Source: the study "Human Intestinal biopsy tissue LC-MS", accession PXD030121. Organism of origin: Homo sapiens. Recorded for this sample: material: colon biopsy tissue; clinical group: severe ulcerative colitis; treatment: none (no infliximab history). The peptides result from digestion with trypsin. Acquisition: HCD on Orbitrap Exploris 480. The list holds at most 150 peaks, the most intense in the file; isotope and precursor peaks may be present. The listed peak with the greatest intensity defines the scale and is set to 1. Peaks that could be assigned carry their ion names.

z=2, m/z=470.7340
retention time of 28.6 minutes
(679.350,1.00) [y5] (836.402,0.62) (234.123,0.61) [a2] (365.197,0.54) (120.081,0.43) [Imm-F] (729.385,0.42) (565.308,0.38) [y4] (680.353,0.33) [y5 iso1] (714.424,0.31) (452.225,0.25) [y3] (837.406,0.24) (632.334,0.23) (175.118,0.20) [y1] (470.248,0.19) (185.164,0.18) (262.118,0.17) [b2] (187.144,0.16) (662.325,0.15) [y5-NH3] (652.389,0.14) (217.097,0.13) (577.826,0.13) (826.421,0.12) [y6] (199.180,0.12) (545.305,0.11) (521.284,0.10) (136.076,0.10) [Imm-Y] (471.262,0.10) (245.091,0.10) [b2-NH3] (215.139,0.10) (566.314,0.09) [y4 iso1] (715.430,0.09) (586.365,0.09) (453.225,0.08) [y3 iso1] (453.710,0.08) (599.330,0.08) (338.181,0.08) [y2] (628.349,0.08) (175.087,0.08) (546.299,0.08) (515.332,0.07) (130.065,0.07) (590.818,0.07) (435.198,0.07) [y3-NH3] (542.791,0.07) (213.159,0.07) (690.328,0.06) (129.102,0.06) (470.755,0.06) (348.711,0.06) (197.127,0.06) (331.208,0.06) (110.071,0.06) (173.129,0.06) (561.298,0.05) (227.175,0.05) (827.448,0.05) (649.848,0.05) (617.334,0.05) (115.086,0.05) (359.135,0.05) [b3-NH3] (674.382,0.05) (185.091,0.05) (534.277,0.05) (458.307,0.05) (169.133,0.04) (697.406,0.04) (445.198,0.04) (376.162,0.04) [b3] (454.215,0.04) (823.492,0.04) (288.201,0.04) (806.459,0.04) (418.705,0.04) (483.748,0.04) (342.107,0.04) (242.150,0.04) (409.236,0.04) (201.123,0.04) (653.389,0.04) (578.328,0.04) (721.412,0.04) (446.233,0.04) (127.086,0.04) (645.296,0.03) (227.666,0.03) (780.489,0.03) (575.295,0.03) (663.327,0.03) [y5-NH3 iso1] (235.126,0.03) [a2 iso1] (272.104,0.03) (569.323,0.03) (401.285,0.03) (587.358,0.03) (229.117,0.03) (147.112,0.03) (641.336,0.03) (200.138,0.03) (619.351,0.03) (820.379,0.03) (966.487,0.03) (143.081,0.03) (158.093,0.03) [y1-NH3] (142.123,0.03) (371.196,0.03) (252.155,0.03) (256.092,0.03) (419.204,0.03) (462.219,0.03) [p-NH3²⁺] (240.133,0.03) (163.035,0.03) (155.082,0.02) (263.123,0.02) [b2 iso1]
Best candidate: NFNINYR
Posterior probability: 99%
Monoisotopic mass: 939.4563 Da; Mass error: -3.0 ppm; Explained intensity: 38%; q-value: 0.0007; From protein: Bone marrow proteoglycan (PRG2, P13727); Measured neutral mass: 939.453 Da; Peptide ends: one end was not made by the enzyme; Residues the ladder does not order: none